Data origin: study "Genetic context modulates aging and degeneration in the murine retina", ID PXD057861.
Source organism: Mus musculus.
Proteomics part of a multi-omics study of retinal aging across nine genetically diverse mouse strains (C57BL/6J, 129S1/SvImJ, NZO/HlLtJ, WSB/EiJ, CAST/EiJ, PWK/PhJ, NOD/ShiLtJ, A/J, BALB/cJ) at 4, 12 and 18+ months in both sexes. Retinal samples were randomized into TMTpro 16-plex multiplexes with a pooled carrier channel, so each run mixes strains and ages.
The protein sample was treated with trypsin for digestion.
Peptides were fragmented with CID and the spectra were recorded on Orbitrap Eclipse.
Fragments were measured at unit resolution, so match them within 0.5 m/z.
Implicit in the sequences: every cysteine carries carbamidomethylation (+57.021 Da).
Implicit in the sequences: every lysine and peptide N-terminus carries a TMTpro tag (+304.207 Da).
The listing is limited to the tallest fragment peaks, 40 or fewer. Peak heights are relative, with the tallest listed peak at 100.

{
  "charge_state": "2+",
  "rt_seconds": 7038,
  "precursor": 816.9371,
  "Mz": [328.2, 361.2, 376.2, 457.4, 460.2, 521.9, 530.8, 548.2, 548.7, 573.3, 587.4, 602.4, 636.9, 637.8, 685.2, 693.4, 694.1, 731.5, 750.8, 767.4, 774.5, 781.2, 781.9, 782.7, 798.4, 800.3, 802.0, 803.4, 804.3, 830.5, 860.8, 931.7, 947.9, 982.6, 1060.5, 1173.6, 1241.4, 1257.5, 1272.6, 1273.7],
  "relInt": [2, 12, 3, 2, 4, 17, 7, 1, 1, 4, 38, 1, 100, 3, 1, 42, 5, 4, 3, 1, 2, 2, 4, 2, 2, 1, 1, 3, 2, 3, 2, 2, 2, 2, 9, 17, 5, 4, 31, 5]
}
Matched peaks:
y3 361.2
b1 376.2
y4 460.2
y5 573.3
b4 731.5
y7 803.4
y7+i 804.3
b5 830.5
b7 1060.5
b8 1173.6
y11 1257.5
b9 1272.6
b9+i 1273.7
Leading candidate: APEEVTELVLDN
ID confidence: 99%
Modified residues: only the fixed ones; Chemical formula: C65[13C]7H118N14[15N]2O26; Precursor mass error: +1.1 ppm; Share of listed intensity explained: 29%; Bonds covered: 6 of 11; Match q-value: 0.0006; Organism: Mus musculus; Neutral mass: 1631.860 Da; Termini: one end was not made by the enzyme; Residues whose order the peaks leave open: P2-E4, T6-E7, L10-N12